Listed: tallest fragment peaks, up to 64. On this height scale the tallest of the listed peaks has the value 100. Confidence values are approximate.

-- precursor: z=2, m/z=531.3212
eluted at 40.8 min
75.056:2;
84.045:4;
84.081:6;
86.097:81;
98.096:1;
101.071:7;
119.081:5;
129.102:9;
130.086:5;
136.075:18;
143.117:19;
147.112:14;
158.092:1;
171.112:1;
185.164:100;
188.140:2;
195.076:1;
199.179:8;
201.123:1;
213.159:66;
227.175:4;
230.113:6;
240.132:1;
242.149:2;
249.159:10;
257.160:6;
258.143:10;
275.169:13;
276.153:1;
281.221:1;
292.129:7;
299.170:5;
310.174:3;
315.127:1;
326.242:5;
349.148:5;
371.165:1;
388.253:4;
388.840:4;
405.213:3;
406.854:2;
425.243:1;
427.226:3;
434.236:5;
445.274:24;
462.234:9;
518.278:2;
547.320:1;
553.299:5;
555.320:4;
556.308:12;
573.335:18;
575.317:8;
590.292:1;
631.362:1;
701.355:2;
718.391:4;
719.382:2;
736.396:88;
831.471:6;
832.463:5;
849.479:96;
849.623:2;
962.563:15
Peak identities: 147.112 (y1+ +K), 275.169 (y2+ +Q), 388.253 (y3+ +I), 445.274 (y4+ +G), 573.335 (y5+ +Q), 736.396 (y6+ +Y), 849.479 (y7+ +I), 425.243 (y7++), 962.563 (y8+ +L), 213.159 (b2+ +VL), 326.242 (b3+ +I), 129.102 (y1-H2O+), 130.086 (y1-NH3+), 257.160 (y2-H2O+), 258.143 (y2-NH3+), 556.308 (y5-NH3+), 185.164 (a2+), 143.117 (int(GI-CO)), 171.112 (int(GI)), 199.179 (int(LI-CO)), 227.175 (int(LI)), 242.149 (int(IQ)), 292.129 (int(YQ)), 299.170 (int(QGI)), 349.148 (int(YQG)), 405.213 (int(IYQ)), 427.226 (int(QGIQ)), 462.234 (int(IYQG)), 84.045 (imm. Q-NH3), 84.081 (imm. K-NH3), 86.097 (imm. L/I), 101.071 (imm. Q), 136.075 (imm. Y)
ID: VLIYQGIQK, probability 99%
Molecular formula: C50H84N12O13 | Monoisotopic mass: 1060.6281 Da | Precursor error: -0.2 ppm | Backbone bonds with an ion: 8 of 8 | Organism: Paramecium tetraurelia | Residues the ladder does not order: none

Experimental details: The sample material stems from Paramecium tetraurelia. The sample was digested using trypsin. Instrument for these spectra: timsTOF Pro 2.